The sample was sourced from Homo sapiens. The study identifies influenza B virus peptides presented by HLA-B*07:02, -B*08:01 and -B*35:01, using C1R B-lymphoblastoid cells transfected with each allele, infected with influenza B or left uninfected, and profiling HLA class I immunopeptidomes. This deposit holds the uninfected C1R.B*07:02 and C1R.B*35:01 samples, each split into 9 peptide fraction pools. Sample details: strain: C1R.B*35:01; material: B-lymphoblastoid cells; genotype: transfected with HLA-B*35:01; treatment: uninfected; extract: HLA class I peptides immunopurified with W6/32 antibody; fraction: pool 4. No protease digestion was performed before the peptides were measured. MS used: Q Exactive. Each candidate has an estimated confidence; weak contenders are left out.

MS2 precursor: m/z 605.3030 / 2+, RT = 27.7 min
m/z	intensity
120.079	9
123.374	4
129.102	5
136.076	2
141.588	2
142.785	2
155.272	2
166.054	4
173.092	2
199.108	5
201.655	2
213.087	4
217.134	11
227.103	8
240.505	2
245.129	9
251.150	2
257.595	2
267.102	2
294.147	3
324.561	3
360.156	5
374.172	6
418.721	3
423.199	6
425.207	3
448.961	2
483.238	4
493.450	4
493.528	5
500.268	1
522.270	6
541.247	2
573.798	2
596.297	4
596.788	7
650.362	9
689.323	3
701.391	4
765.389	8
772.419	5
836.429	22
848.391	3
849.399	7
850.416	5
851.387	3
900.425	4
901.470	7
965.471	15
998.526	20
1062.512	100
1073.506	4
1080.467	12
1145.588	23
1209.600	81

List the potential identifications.
FPEADKVRTM[+15.9949]
Probability correct: 0.99

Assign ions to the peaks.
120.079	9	F immonium
123.374	4	unknown
129.102	5	unknown
136.076	2	unknown
141.588	2	unknown
142.785	2	unknown
155.272	2	unknown
166.054	4	y1
173.092	2	unknown
199.108	5	internal-PE-CO
201.655	2	unknown
213.087	4	unknown
217.134	11	a2
227.103	8	internal-PE
240.505	2	unknown
245.129	9	b2
251.150	2	unknown
257.595	2	unknown
267.102	2	y2
294.147	3	unknown
324.561	3	unknown
360.156	5	unknown
374.172	6	b3
418.721	3	y7^2
423.199	6	y3
425.207	3	unknown
448.961	2	unknown
483.238	4	y8^2
493.450	4	unknown
493.528	5	unknown
500.268	1	unknown
522.270	6	y4
541.247	2	unknown
573.798	2	unknown
596.297	4	parent-H2O^2
596.788	7	parent-NH3^2
650.362	9	y5
689.323	3	unknown
701.391	4	y6-CH4SO
765.389	8	y6
772.419	5	unknown
836.429	22	y7
848.391	3	unknown
849.399	7	unknown
850.416	5	unknown
851.387	3	unknown
900.425	4	unknown
901.470	7	y8-CH4SO
965.471	15	y8
998.526	20	y9-CH4SO
1062.512	100	y9
1073.506	4	unknown
1080.467	12	unknown
1145.588	23	unknown
1209.600	81	unknown

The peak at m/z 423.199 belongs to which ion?
Identity of m/z 423.199: y3 - the last 3 residues (RTM), charge 1+.